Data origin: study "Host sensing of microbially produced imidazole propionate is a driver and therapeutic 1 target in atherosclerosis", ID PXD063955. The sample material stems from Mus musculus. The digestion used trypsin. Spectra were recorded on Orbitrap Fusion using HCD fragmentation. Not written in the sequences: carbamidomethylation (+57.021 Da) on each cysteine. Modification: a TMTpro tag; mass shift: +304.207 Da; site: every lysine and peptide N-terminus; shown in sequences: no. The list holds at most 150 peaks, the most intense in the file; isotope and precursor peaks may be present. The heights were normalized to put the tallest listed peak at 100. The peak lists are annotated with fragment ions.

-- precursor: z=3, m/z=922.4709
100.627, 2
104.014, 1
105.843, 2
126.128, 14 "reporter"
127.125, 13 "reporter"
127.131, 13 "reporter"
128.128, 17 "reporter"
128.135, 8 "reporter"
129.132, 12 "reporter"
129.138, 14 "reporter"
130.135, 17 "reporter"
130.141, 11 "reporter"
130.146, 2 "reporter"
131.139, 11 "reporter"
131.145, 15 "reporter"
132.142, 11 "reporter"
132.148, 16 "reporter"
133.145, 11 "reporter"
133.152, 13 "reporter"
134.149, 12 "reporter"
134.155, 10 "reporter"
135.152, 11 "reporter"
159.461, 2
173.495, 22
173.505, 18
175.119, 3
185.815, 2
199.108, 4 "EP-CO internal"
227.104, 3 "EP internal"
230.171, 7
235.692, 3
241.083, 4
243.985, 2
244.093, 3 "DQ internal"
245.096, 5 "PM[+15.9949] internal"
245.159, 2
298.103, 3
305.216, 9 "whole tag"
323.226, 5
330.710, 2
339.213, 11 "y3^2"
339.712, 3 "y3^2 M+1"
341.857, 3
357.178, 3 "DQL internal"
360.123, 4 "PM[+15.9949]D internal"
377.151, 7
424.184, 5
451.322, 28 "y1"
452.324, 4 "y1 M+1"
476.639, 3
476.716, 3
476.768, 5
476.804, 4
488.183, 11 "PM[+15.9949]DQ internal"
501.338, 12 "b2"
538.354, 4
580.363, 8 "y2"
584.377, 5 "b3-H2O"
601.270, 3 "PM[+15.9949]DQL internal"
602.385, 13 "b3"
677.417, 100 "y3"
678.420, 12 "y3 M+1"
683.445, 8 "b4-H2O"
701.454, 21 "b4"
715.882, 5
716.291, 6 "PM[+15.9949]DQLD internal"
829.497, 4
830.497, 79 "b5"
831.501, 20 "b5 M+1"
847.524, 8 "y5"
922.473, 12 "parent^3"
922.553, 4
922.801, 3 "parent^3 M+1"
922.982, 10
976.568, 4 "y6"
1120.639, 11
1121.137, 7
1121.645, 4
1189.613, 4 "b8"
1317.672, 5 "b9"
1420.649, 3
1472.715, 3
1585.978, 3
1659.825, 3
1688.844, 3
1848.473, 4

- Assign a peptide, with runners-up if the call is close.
  PVTVEPM[+15.9949]DQLDDEEGLPEK
Certainty: 0.95
Runners-up: none close

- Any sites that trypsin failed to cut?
  Zero.

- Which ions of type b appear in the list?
  b2, b3, b4, b5, b8 and b9.

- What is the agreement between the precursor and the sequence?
  Theory gives m/z 922.4731; the error is then -2.4 ppm.